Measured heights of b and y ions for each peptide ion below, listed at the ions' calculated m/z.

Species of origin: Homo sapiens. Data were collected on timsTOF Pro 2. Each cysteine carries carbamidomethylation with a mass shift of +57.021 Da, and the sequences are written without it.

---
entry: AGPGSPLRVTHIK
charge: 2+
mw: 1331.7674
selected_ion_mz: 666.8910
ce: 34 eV
data:
  - mz: 260.197
    intensity: 100
    assignment: "y2"
  - mz: 283.140
    intensity: 66
    assignment: "b4"
  - mz: 498.303
    intensity: 77
    assignment: "y4"
  - mz: 736.410
    intensity: 66
    assignment: "b8"
  - mz: 835.478
    intensity: 43
    assignment: "b9"
  - mz: 963.610
    intensity: 69
    assignment: "y8"
  - mz: 1073.585
    intensity: 36
    assignment: "b11"
  - mz: 1107.663
    intensity: 61
    assignment: "y10"
  - mz: 1186.669
    intensity: 23
    assignment: "b12"

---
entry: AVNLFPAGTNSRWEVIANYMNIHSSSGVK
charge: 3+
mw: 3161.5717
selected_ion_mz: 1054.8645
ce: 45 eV
data:
  - mz: 246.181
    intensity: 7
    assignment: "y2"
  - mz: 285.156
    intensity: 90
    assignment: "b3"
  - mz: 398.240
    intensity: 100
    assignment: "b4"
  - mz: 545.308
    intensity: 88
    assignment: "b5"
  - mz: 564.299
    intensity: 46
    assignment: "y6"
  - mz: 668.819
    intensity: 77
    assignment: "y12++"
  - mz: 760.880
    intensity: 98
    assignment: "y14++"
  - mz: 821.920
    intensity: 85
    assignment: "b15++"
  - mz: 928.485
    intensity: 44
    assignment: "y9"
  - mz: 1052.534
    intensity: 62
    assignment: "b19++"
  - mz: 1059.525
    intensity: 28
    assignment: "y10"
  - mz: 1089.542
    intensity: 73
    assignment: "y19++"
  - mz: 1222.589
    intensity: 73
    assignment: "y11"
  - mz: 1309.643
    intensity: 45
    assignment: "y24++"
  - mz: 1407.669
    intensity: 31
    assignment: "y13"
  - mz: 1430.695
    intensity: 68
    assignment: "b26++"
  - mz: 1543.765
    intensity: 28
    assignment: "b14"

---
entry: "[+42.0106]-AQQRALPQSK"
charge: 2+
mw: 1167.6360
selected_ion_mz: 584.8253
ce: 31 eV
data:
  - mz: 234.145
    intensity: 32
    assignment: "y2"
  - mz: 362.203
    intensity: 32
    assignment: "y3"
  - mz: 370.172
    intensity: 43
    assignment: "b3"
  - mz: 459.256
    intensity: 77
    assignment: "y4"
  - mz: 572.340
    intensity: 45
    assignment: "y5"
  - mz: 597.310
    intensity: 51
    assignment: "b5"
  - mz: 710.394
    intensity: 100
    assignment: "b6"
  - mz: 799.478
    intensity: 16
    assignment: "y7"
  - mz: 927.537
    intensity: 18
    assignment: "y8"
  - mz: 935.506
    intensity: 21
    assignment: "b8"
  - mz: 1022.538
    intensity: 26
    assignment: "b9"

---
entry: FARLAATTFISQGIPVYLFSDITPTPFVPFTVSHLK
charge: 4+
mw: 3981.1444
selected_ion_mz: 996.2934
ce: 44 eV
data:
  - mz: 397.256
    intensity: 59
    assignment: "y3"
  - mz: 546.814
    intensity: 55
    assignment: "b10++"
  - mz: 590.330
    intensity: 50
    assignment: "b11++"
  - mz: 630.372
    intensity: 33
    assignment: "b6"
  - mz: 654.359
    intensity: 49
    assignment: "b12++"
  - mz: 682.870
    intensity: 69
    assignment: "b13++"
  - mz: 731.420
    intensity: 68
    assignment: "b7"
  - mz: 735.411
    intensity: 82
    assignment: "y13++"
  - mz: 832.468
    intensity: 36
    assignment: "b8"
  - mz: 928.525
    intensity: 21
    assignment: "y8"
  - mz: 979.536
    intensity: 53
    assignment: "b9"
  - mz: 1073.583
    intensity: 43
    assignment: "y19++"
  - mz: 1092.596
    intensity: 35
    assignment: "b20++"
  - mz: 1092.620
    intensity: 36
    assignment: "b10"
  - mz: 1179.652
    intensity: 39
    assignment: "b11"
  - mz: 1206.652
    intensity: 45
    assignment: "b22++"
  - mz: 1253.175
    intensity: 43
    assignment: "y22++"
  - mz: 1338.228
    intensity: 100
    assignment: "y24++"

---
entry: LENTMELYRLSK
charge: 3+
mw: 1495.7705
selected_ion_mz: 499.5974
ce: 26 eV
data:
  - mz: 243.134
    intensity: 59
    assignment: "b2"
  - mz: 503.330
    intensity: 59
    assignment: "y4"
  - mz: 520.284
    intensity: 97
    assignment: "y8++"
  - mz: 570.808
    intensity: 52
    assignment: "y9++"
  - mz: 575.782
    intensity: 100
    assignment: "b9++"
  - mz: 627.829
    intensity: 63
    assignment: "y10++"
  - mz: 666.393
    intensity: 72
    assignment: "y5"
  - mz: 675.840
    intensity: 22
    assignment: "b11++"
  - mz: 692.350
    intensity: 79
    assignment: "y11++"
  - mz: 779.477
    intensity: 71
    assignment: "y6"
  - mz: 908.520
    intensity: 74
    assignment: "y7"
  - mz: 994.455
    intensity: 59
    assignment: "b8"
  - mz: 1039.560
    intensity: 53
    assignment: "y8"
  - mz: 1140.608
    intensity: 61
    assignment: "y9"

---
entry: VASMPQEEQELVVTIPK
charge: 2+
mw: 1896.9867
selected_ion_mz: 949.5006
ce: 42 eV
data:
  - mz: 258.145
    intensity: 52
    assignment: "b3"
  - mz: 357.250
    intensity: 14
    assignment: "y3"
  - mz: 389.185
    intensity: 100
    assignment: "b4"
  - mz: 458.297
    intensity: 31
    assignment: "y4"
  - mz: 557.366
    intensity: 34
    assignment: "y5"
  - mz: 614.297
    intensity: 51
    assignment: "b6"
  - mz: 656.434
    intensity: 38
    assignment: "y6"
  - mz: 872.382
    intensity: 73
    assignment: "b8"
  - mz: 898.561
    intensity: 32
    assignment: "y8"
  - mz: 1026.619
    intensity: 20
    assignment: "y9"
  - mz: 1155.662
    intensity: 41
    assignment: "y10"
  - mz: 1242.567
    intensity: 22
    assignment: "b11"
  - mz: 1284.705
    intensity: 48
    assignment: "y11"
  - mz: 1341.635
    intensity: 43
    assignment: "b12"
  - mz: 1412.763
    intensity: 25
    assignment: "y12"
  - mz: 1509.816
    intensity: 69
    assignment: "y13"
  - mz: 1654.836
    intensity: 35
    assignment: "b15"